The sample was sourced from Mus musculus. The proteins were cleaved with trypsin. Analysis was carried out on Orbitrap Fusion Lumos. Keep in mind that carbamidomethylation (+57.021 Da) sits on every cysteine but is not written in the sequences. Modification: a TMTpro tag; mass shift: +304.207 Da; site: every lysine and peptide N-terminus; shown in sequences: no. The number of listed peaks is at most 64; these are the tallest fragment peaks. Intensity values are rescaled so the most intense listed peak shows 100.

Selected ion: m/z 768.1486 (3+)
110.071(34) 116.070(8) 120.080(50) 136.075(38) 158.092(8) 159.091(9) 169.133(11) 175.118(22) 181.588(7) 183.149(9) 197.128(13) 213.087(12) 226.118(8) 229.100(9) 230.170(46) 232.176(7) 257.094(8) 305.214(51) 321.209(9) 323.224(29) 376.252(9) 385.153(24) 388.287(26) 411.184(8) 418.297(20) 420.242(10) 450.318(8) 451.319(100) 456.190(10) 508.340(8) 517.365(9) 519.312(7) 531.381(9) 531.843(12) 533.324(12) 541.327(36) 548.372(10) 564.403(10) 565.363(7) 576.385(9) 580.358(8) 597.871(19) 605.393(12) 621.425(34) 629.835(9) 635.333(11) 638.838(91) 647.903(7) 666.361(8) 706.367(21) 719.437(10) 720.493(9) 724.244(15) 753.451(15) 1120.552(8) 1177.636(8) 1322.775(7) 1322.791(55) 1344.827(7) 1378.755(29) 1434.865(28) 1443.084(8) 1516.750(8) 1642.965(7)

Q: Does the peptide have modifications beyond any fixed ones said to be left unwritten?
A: No, there is none to report.

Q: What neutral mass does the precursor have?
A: The neutral mass is 2301.424 Da, from (m/z − 1.00728) × 3.

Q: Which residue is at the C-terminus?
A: The residue is lysine (K).

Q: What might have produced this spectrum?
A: {"KETNIQLFVGLK": "99%"}

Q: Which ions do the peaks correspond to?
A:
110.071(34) [unassigned] 116.070(8) [unassigned] 120.080(50) [imm(F)] 136.075(38) [unassigned] 158.092(8) [unassigned] 159.091(9) [unassigned] 169.133(11) [unassigned] 175.118(22) [unassigned] 181.588(7) [unassigned] 183.149(9) [unassigned] 197.128(13) [unassigned] 213.087(12) [unassigned] 226.118(8) [unassigned] 229.100(9) [unassigned] 230.170(46) [unassigned] 232.176(7) [unassigned] 257.094(8) [unassigned] 305.214(51) [tag ion] 321.209(9) [unassigned] 323.224(29) [unassigned] 376.252(9) [unassigned] 385.153(24) [unassigned] 388.287(26) [unassigned] 411.184(8) [unassigned] 418.297(20) [unassigned] 420.242(10) [unassigned] 450.318(8) [unassigned] 451.319(100) [y1] 456.190(10) [unassigned] 508.340(8) [unassigned] 517.365(9) [unassigned] 519.312(7) [unassigned] 531.381(9) [unassigned] 531.843(12) [unassigned] 533.324(12) [unassigned] 541.327(36) [b4++] 548.372(10) [unassigned] 564.403(10) [y2] 565.363(7) [unassigned] 576.385(9) [unassigned] 580.358(8) [unassigned] 597.871(19) [b5++] 605.393(12) [unassigned] 621.425(34) [y3] 629.835(9) [unassigned] 635.333(11) [unassigned] 638.838(91) [unassigned] 647.903(7) [unassigned] 666.361(8) [unassigned] 706.367(21) [unassigned] 719.437(10) [unassigned] 720.493(9) [y4] 724.244(15) [unassigned] 753.451(15) [unassigned] 1120.552(8) [unassigned] 1177.636(8) [unassigned] 1322.775(7) [unassigned] 1322.791(55) [b6] 1344.827(7) [unassigned] 1378.755(29) [unassigned] 1434.865(28) [unassigned] 1443.084(8) [unassigned] 1516.750(8) [unassigned] 1642.965(7) [unassigned]

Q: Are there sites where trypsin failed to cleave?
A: 1 altogether: after K1.

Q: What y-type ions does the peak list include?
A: y1, y2, y3 and y4.